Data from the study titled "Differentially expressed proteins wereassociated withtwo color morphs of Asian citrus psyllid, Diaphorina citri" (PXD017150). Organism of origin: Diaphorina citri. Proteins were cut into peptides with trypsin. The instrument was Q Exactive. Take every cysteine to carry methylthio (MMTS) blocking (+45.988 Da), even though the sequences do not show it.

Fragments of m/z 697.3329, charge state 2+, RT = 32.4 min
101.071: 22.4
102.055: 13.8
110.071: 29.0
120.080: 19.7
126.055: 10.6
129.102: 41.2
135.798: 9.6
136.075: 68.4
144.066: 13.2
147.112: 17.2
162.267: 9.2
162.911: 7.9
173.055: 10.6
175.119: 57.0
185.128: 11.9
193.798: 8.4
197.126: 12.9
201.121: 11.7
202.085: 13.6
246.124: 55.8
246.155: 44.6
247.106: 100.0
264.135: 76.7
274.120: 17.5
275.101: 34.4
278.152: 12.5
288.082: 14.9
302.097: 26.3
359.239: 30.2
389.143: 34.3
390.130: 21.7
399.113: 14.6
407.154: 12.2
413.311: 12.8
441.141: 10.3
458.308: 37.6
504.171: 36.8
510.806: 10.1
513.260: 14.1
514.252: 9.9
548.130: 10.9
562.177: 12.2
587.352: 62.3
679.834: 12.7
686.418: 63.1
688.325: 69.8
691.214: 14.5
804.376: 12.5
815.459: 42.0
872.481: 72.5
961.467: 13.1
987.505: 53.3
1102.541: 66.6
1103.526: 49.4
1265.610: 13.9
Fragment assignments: 175.119 y1 +R, 246.155 y2 +A, 359.239 y3 +I, 458.308 y4 +V, 587.352 y5 +E, 686.418 y6 +V, 815.459 y7 +E, 872.481 y8 +G, 987.505 y9 +N(deam), 1102.541 y10 +D, 1265.610 y11 +Y, 407.154 b3 +QYD, 274.120 b2-18, 275.101 b2-17, 389.143 b3-18, 390.130 b3-17, 504.171 b4-18, 562.177 b5-17, 691.214 b6-17, 101.071 a1, 264.135 a2, 688.325 p-18^2, 173.055 int. N(deam)G, 185.128 int. IA, 288.082 int. DN(deam)G, 302.097 int. N(deam)GE, 102.055 imm(E), 136.075 imm(Y)
Candidate sequences:
1. QYDN(deam)GEVEVIAR (99%)
Modifications: deamidation on N4
Molecular formula: C59H92N16O23
Precursor error: -0.6 ppm
Explained intensity: 66%
From protein: LOW QUALITY PROTEIN: titin (LOC103524768, A0A3Q0IN52)
Neutral mass: 1392.651 Da
Order not shown by the fragments: none